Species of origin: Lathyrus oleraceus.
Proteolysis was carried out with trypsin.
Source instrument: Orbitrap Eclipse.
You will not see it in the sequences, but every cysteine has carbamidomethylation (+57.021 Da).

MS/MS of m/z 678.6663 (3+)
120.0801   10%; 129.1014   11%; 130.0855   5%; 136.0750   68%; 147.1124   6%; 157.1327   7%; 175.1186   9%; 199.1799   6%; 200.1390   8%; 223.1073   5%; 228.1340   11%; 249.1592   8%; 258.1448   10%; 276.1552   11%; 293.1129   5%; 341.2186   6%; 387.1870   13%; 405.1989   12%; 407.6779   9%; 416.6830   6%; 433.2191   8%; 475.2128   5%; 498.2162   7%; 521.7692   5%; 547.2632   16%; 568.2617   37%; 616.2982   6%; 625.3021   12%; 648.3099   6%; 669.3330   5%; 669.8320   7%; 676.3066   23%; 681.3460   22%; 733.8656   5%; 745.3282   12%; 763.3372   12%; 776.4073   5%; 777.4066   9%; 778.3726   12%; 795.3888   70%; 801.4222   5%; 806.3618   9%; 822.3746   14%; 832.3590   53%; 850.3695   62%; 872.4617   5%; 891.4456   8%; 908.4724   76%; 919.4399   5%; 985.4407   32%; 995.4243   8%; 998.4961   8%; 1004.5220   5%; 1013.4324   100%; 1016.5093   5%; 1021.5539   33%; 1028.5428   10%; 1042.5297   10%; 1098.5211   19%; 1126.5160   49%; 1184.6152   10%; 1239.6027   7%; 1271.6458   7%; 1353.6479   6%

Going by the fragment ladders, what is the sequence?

Taking the precursor at m/z 678.6663 with its charge of 3+, we get a neutral mass of 2032.977 Da.

From the C-terminus, the y series, with water plus one proton (19.018) as its origin:
y1 147.1124: +128.0946 = K
y2 276.1552: +129.0428 = E
y3 405.1989: +129.0437 = E
y4 568.2617: +163.0628 = Y
y5 681.3460: +113.0843 = L/I
y6 795.3888: +114.0428 = N
y7 908.4724: +113.0836 = L/I
y8 1021.5539: +113.0815 = L/I
y9 1184.6152: +163.0613 = Y
y10 1271.6458: +87.0306 = S
Taking the last y ion from MH+ leaves 762.34 = a stretch of undetermined residues

The b series goes from the N-terminus, and its starting value is a proton (1.007):
b ion 433.2191: +432.2118 = a stretch of undetermined residues
b ion 547.2632: +114.0441 = N
b ion 676.3066: +129.0434 = E
b ion 763.3372: +87.0306 = S
b ion 850.3695: +87.0323 = S
b ion 1013.4324: +163.0629 = Y
b ion 1126.5160: +113.0836 = L/I
b ion 1239.6027: +113.0867 = L/I
b ion 1353.6479: +114.0452 = N

That gives [gap 432.2118]NESSYLLNLYEEK; these steps do not settle the rest. Any L could be I.

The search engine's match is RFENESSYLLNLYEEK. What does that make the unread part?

RFE accounts for the 432.2118 gap (calc. 432.212).
Peptide mass: 2032.974 Da (calculated).

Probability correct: 0.99
Annotation: 147.1124 y1, 276.1552 y2, 405.1989 y3, 568.2617 y4, 681.3460 y5, 795.3888 y6, 908.4724 y7, 1021.5539 y8, 1184.6152 y9, 1271.6458 y10, 433.2191 b3, 547.2632 b4, 676.3066 b5, 763.3372 b6, 850.3695 b7, 1013.4324 b8, 1126.5160 b9, 1239.6027 b10, 1353.6479 b11, 733.8656 b12^2, 129.1014 y1-H2O, 130.0855 y1-NH3, 258.1448 y2-H2O, 387.1870 y3-H2O, 891.4456 y7-NH3, 1004.5220 y8-NH3, 745.3282 b6-H2O, 832.3590 b7-H2O, 416.6830 b7-H2O^2, 995.4243 b8-H2O, 498.2162 b8-H2O^2, 648.3099 a5, 822.3746 a7, 985.4407 a8, 1098.5211 a9, 200.1390 int LN-CO, 228.1340 int LN, 293.1129 int YE, 341.2186 int LLN, 120.0801 imm F, 136.0750 imm Y